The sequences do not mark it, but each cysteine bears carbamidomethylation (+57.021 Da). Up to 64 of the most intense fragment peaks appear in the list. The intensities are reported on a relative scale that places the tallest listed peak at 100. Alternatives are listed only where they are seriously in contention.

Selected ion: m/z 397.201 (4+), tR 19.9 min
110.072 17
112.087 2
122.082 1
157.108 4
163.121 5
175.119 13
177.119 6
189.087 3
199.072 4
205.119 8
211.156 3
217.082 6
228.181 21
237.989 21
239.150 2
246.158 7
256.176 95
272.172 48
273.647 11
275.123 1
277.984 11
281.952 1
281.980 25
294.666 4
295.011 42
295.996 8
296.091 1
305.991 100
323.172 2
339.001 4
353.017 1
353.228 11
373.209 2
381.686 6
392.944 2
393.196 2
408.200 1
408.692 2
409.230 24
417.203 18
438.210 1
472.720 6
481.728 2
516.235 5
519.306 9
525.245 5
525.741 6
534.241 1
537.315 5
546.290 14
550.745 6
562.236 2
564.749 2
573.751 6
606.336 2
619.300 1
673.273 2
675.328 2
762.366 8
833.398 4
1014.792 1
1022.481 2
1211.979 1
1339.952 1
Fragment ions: 175.119 -> y1 +R, 272.172 -> y2 +P, 409.230 -> y3 +H, 205.119 -> y3²⁺, 546.290 -> y4 +H, 273.647 -> y4²⁺, 675.328 -> y5 +E, 762.366 -> y6 +S, 381.686 -> y6²⁺, 833.398 -> y7 +A, 417.203 -> y7²⁺, 481.728 -> y8²⁺ +E, 525.245 -> y9²⁺ +S, 256.176 -> b2 +RV, 353.228 -> b3 +P, 177.119 -> b3²⁺, 537.315 -> b5 +PS, 393.196 -> b11³⁺, 157.108 -> y1-H2O, 408.200 -> y7-H2O²⁺, 408.692 -> y7-NH3²⁺, 472.720 -> y8-H2O²⁺, 516.235 -> y9-H2O²⁺, 239.150 -> b2-NH3, 519.306 -> b5-H2O, 606.336 -> b6-H2O, 1022.481 -> b10-H2O, 228.181 -> a2, 392.944 -> prec-NH3⁴⁺, 189.087 -> int SE-CO, 199.072 -> int SE-H2O, 217.082 -> int SE, 275.123 -> int HH, 110.072 -> imm H, 112.087 -> imm R-NH3
Proposed peptide: RVPPSSEASEHHPR
Chance of being right: 99%
Mods: none | Formula: C66H104N24O22 | Matched intensity: 58% | Organism: Homo sapiens | Precursor neutral mass: 1584.775 Da | Residues the ladder does not order: R1-V2, P4-S5

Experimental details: The sample was sourced from Homo sapiens. Method used for fragmentation: HCD.